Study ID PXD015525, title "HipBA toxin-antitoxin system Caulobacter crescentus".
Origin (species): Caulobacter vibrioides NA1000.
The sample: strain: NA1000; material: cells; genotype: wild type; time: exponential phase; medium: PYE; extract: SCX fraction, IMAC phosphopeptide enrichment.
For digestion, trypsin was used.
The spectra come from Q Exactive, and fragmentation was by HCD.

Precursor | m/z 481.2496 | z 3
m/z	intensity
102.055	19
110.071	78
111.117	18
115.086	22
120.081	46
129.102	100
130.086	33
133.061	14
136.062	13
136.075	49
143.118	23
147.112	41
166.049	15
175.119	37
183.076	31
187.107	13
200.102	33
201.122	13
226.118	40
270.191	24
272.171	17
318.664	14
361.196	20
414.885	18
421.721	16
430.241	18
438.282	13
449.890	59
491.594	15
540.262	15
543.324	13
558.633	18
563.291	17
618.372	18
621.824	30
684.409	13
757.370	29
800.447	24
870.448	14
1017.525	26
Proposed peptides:
* AQPQFLGHYQPR: 0.99
Formula: C66H96N20O17
Monoisotopic mass: 1440.7262 Da
Backbone bonds with an ion: 7 of 11
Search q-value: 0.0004
Measured neutral mass: 1440.727 Da
Residues the ladder does not order: A1-Q2, P3-Q4, G7-H8, Y9-Q10
Ions assigned: 110.071 [imm H]; 136.075 [imm Y]; 120.081 [imm F]; 175.119 [y1]; 200.102 [b2]; 183.076 [b2-NH3]; 621.824 [y10++]; 757.370 [y6]; 1017.525 [y8]; 414.885 [y10+++]; 272.171 [y2]; 563.291 [y4]; 870.448 [y7]